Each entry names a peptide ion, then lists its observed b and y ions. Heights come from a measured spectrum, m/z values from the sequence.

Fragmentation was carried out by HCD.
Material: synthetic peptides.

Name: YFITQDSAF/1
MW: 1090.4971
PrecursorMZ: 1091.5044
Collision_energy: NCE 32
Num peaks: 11
166.086 3 y1
237.123 5 y2
311.139 100 b2
324.155 1 y3
424.223 14 b3
439.182 3 y4
525.271 9 b4
567.241 3 y5
653.329 2 b5
668.289 2 y6
768.356 2 b6

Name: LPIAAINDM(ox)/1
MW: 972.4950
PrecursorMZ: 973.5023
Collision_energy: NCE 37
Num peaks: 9
166.053 18 y1
211.144 100 b2
281.080 27 y2
324.228 31 b3
395.123 16 y3
395.265 70 b4
466.302 60 b5
508.207 3 y4
579.386 6 b6

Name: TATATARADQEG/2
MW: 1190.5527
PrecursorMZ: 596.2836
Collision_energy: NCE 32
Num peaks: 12
173.092 100 b2
205.082 6 y2
274.140 24 b3
345.177 6 b4
673.363 9 b7
675.306 10 y6
746.343 35 y7
847.390 69 y8
859.427 17 b9
918.428 52 y9
987.485 19 b10
1019.475 96 y10